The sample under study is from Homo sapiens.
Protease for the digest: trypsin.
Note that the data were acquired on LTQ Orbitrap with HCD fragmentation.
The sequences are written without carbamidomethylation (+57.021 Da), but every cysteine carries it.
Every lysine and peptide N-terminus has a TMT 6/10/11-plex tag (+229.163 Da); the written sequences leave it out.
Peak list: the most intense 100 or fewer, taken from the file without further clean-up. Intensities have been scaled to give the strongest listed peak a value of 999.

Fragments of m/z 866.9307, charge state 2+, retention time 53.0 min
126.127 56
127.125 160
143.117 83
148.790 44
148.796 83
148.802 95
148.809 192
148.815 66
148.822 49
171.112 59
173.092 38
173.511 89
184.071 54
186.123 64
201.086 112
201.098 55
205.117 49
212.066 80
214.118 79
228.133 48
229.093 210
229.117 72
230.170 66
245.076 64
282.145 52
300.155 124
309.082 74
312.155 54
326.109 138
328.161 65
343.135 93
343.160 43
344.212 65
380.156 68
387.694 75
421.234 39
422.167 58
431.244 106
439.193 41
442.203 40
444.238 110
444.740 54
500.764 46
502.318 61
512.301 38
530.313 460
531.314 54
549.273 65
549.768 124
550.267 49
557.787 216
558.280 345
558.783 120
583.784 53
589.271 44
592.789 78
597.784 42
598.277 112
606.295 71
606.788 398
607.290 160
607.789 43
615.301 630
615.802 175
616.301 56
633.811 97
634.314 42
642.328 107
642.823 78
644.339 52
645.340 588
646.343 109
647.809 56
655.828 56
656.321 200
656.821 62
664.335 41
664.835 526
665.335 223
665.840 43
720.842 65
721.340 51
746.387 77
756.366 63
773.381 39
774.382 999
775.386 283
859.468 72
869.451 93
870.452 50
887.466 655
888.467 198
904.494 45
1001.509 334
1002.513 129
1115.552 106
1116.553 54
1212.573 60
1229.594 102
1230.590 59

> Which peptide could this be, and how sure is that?
1) NSVDELNNNVEAVS | 99%

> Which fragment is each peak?
126.13 = reporter ion, 127.13 = reporter ion, 205.12 = y2, 230.17 = whole tag, 282.15 = int(VEA-H2O), 300.16 = int(VEA), 328.16 = int(NNV), 343.14 = int(NNN), 343.16 = int(NVE), 344.21 = b1, 431.24 = b2, 442.20 = int(NNNV), 502.32 = a3, 512.30 = b3-H2O, 530.31 = b3, 531.31 = b3 13C, 645.34 = b4, 646.34 = b4 13C, 746.39 = a5, 756.37 = b5-H2O, 774.38 = b5, 775.39 = b5 13C, 859.47 = a6, 869.45 = b6-H2O, 870.45 = b6-H2O 13C, 887.47 = b6, 888.47 = b6 13C, 1001.51 = b7, 1002.51 = b7 13C, 1115.55 = b8, 1116.55 = b8 13C, 1212.57 = b9-NH3, 1229.59 = b9, 1230.59 = b9 13C